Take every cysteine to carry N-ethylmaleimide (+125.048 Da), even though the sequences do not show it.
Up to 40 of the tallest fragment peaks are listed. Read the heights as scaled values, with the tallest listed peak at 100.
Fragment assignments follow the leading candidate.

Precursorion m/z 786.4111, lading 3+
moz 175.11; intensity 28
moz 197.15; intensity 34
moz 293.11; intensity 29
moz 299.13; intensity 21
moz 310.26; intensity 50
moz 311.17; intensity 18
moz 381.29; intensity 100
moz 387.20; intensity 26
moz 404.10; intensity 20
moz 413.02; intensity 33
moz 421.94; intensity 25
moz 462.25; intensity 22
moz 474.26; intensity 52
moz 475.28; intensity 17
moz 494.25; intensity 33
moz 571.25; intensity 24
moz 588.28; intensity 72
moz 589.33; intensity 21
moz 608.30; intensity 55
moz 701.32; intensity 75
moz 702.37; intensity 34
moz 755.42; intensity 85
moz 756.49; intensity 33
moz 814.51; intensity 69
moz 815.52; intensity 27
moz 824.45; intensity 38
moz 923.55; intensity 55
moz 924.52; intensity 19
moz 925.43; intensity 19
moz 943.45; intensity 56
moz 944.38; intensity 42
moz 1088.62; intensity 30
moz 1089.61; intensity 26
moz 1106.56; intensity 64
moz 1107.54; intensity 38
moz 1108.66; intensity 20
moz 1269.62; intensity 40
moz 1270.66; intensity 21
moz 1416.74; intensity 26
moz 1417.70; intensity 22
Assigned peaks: 175.11: y1, 197.15: b2, 310.26: b3, 381.29: b4, 387.20: y3, 421.94: b8(2+), 474.26: y4, 475.28: y4 isotope, 494.25: b5, 571.25: y5-17, 588.28: y5, 589.33: y5 isotope, 608.30: b6, 701.32: y6, 702.37: y6 isotope, 755.42: b7, 756.49: b7 isotope, 814.51: y7, 815.52: y7 isotope, 824.45: b8-18, 923.55: b9-18 or y15-18(2+), 943.45: y8, 944.38: y8 isotope, 1088.62: b10, 1089.61: b10 isotope, 1106.56: y9, 1107.54: y9 isotope, 1269.62: y10, 1270.66: y10 isotope, 1416.74: y11, 1417.70: y11 isotope
Candidate: (+26.02)-LGLALNFSVFYYEILNSPDR (fair, 75%)

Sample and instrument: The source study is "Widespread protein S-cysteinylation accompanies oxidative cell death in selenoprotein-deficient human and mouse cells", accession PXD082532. The study covers Homo sapiens and Mus musculus. Sample details: extract: in-gel tryptic digest. Enzymatic digestion was performed using trypsin. The peptide ions were fragmented by HCD; the mass spectrometer was Orbitrap Fusion Lumos. Fragment masses are of low resolution, good to about 0.5 m/z.